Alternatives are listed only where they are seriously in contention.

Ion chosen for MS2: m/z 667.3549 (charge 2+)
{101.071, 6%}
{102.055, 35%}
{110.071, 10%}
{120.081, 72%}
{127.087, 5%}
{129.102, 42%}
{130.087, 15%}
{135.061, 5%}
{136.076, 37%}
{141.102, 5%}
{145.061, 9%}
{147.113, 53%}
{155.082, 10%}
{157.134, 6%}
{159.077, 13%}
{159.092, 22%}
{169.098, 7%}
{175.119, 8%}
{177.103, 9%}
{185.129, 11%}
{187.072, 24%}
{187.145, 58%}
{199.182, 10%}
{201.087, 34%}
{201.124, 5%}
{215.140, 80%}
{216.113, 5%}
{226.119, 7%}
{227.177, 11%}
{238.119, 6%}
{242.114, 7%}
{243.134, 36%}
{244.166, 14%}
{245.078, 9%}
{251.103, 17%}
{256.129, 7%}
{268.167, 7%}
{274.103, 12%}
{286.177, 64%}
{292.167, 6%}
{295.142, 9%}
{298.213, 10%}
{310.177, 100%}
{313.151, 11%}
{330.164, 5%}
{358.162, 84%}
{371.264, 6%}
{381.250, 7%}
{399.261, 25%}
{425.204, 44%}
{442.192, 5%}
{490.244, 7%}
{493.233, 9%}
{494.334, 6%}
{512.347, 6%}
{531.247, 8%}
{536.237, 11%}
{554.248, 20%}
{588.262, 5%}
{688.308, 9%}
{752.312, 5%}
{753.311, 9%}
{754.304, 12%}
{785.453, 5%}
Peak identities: 215.140 -> b2 | 120.081 -> F immonium | 286.177 -> b3 | 187.145 -> a2 | 102.055 -> E immonium | 201.087 -> y2-H2O | 399.261 -> b4 | 274.103 -> internal SGE | 313.151 -> internal SGPA | 298.213 -> internal LAL | 531.247 -> y6 | 226.119 -> internal GPA | 381.250 -> b4-H2O | 242.114 -> internal SGP | 256.129 -> internal PAS | 268.167 -> b3-H2O | 238.119 -> internal PAS-H2O | 494.334 -> b5-H2O | 512.347 -> b5 | 371.264 -> a4 | 442.192 -> internal PASGE | 588.262 -> y7 | 785.453 -> b8-H2O
Shortlist:
1) TLALLFSGPASGEA - fairly confident
Formula: C60H96N14O20
Calculated mass: 1332.6925 Da
Explained intensity: 40%
Bonds covered: 6 of 13
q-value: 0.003
Observed mass: 1332.695 Da
Peptide ends: one end was not made by the enzyme
Residues whose order the peaks leave open: T1-L2, F6-S7, P9-A14

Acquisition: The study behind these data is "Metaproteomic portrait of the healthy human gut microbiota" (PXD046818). Fecal samples from existing datasets; LC-MS/MS data-dependent label-free acquisition on Orbitrap instruments, no subcellular or offline peptide fractionation; preparation per original studies. Recorded for this sample: organism: human gut metagenome; material: feces; clinical group: healthy. Digestion enzyme: trypsin. Precursors were fragmented using HCD; instrument: orbitrap.